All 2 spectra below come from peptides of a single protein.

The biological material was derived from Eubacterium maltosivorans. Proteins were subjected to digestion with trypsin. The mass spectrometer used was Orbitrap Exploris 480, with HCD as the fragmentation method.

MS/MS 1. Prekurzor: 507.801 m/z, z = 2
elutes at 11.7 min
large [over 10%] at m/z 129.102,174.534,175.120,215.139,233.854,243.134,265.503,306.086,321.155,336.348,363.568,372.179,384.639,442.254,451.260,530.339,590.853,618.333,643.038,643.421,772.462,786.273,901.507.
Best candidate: LEEINLRK, probability 98%
Explained peaks: y_4 = 530.339; y_5 = 643.421; y_6 = 772.462; y_7 = 901.507; y_7++ = 451.260; b_2 = 243.134; b_3 = 372.179; y_1-H2O = 129.102; y_7-H2O++ = 442.254; a_2 = 215.139

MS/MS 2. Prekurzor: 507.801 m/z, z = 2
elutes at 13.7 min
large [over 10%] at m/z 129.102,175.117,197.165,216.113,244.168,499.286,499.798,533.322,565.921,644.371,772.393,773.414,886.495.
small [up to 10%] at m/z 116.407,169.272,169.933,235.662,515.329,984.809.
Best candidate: KLEEINLR, probability 99%
Explained peaks: y_1 = 175.117; y_4 = 515.329; y_5 = 644.371; y_6 = 773.414; y_7 = 886.495; p-NH3++ = 499.286

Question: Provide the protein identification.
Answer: (2Fe-2S) ferredoxin domain-containing protein (CPZ25_017165, A0A4P9CBI5).

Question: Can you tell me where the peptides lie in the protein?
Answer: KLEEINLR (15-22), LEEINLRK (16-23).

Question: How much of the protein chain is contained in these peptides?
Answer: They account for 9 of the protein's 132 residues (7%).